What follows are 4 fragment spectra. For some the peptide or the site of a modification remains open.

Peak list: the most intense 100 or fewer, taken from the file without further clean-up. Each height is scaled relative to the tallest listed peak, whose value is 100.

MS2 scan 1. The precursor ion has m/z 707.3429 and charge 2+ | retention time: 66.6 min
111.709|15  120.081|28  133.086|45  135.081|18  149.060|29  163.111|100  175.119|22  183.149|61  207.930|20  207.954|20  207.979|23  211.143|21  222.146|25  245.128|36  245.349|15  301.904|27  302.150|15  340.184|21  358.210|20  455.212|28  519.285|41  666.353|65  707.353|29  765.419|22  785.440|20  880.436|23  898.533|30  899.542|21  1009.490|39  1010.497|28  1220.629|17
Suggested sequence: no confident match

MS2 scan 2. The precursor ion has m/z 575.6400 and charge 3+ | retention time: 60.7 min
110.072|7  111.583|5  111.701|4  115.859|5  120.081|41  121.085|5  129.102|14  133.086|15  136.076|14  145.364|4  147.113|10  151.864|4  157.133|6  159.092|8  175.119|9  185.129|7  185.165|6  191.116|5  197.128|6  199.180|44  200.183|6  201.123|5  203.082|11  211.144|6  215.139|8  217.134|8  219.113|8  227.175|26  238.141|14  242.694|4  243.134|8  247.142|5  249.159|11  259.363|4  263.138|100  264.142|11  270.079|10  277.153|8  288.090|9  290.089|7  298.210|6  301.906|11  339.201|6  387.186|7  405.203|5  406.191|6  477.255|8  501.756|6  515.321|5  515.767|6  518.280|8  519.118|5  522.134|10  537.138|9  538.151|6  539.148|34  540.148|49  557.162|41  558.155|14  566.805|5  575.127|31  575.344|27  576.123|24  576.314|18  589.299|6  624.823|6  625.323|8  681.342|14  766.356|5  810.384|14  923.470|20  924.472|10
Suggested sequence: no peptide assigned

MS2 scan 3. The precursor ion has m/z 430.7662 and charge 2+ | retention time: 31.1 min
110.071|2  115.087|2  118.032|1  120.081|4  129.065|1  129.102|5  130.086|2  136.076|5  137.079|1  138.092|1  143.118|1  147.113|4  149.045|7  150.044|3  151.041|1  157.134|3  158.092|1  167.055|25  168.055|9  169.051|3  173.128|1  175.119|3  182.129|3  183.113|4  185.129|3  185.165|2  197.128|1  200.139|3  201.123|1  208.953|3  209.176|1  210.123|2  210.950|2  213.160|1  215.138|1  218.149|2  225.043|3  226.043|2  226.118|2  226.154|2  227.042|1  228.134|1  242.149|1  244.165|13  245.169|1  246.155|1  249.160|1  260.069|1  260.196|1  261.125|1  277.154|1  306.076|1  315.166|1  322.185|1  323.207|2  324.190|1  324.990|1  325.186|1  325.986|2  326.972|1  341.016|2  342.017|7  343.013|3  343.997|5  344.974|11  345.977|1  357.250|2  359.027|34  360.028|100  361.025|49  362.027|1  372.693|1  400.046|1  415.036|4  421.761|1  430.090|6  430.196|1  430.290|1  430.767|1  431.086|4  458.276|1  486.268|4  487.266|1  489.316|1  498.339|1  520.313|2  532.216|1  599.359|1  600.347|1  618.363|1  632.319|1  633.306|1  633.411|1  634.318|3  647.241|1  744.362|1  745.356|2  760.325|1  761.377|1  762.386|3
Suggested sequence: QVIYLPK
Est. probability: 0.75
Other contenders: something else [0.25]
What each peak is:
147.11 → y1+ +K
244.17 → y2+ +P
357.25 → y3+ +L
520.31 → y4+ +Y
228.13 → b2+ +QV
129.10 → y1-H2O+
130.09 → y1-NH3+
226.15 → y2-H2O+
210.12 → b2-H2O+
323.21 → b3-H2O+
324.19 → b3-NH3+
486.27 → b4-H2O+
599.36 → b5-H2O+
600.35 → b5-NH3+
200.14 → a2+
421.76 → prec-H2O++
430.77 → prec++
136.08 → immonium Y
137.08 → immonium Y iso1
245.17 → y2+ iso1

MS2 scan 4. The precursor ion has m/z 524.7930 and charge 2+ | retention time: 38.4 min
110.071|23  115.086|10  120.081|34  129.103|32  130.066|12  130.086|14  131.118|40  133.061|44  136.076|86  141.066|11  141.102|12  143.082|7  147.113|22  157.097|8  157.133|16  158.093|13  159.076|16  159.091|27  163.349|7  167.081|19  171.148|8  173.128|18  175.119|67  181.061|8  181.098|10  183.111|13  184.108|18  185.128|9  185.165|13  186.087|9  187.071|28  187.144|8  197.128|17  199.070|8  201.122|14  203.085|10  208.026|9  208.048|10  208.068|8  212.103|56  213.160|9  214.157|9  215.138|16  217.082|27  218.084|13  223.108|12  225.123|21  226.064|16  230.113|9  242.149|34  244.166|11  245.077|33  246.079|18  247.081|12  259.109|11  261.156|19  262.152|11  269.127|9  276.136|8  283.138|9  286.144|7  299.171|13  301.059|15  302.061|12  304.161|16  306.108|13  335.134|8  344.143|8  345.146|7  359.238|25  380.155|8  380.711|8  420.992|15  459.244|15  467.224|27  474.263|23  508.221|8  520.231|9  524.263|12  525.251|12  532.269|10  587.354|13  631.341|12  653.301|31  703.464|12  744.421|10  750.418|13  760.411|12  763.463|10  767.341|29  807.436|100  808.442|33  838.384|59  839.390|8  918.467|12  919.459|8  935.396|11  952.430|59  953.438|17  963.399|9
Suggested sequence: LQGYLDALR
Est. probability: 0.95
Error: +0.1 ppm
What each peak is:
175.12 → y1+ +R
359.24 → y3+ +AL
474.26 → y4+ +D
587.35 → y5+ +L
750.42 → y6+ +Y
807.44 → y7+ +G
242.15 → b2+ +LQ
299.17 → b3+ +G
158.09 → y1-NH3+
918.47 → y8-NH3+
459.24 → y8-H2O++
225.12 → b2-NH3+
214.16 → a2+
136.08 → immonium Y
808.44 → y7+ iso1

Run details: The protease here was trypsin. Tandem mass spectra were obtained on Q Exactive by means of HCD fragmentation.